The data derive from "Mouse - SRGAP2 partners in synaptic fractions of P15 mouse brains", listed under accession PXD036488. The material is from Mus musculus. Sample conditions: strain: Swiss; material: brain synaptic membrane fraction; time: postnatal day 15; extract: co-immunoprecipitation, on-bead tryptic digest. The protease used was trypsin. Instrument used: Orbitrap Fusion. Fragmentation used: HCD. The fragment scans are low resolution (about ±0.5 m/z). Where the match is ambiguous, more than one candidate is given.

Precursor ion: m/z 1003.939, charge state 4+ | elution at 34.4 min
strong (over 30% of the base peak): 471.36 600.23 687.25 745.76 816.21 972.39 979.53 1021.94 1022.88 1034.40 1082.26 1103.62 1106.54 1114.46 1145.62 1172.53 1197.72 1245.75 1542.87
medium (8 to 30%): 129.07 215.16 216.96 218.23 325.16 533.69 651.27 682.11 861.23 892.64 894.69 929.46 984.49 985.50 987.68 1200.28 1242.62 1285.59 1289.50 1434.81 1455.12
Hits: {"TLQKEADEEDSDEETSYPERSEQEEELESEPGVAK": "probable, 90%"}
Modified residues: none | Formula: C164H254N42O75 | Monoisotopic mass: 4011.7353 Da | Bonds covered: 12 of 34 | Source protein: Mitochondrial transcription rescue factor 1 (Mtres1, Q9CQF4)
Peak assignments: 129.07 (y1-H2O); 215.16 (b2); 218.23 (y2); 325.16 (b3-H2O); 471.36 (y5 or b4); 600.23 (y6 or b5); 687.25 (y7); 745.76 (b13++); 816.21 (y8); 861.23 (b15++); 929.46 (y9); 984.49 (y26-H2O+++); 1021.94 (y18++); 1034.40 (b18++); 1103.62 (y19++); 1197.72 (y21++); 1289.50 (b34+++); 1542.87 (b26++)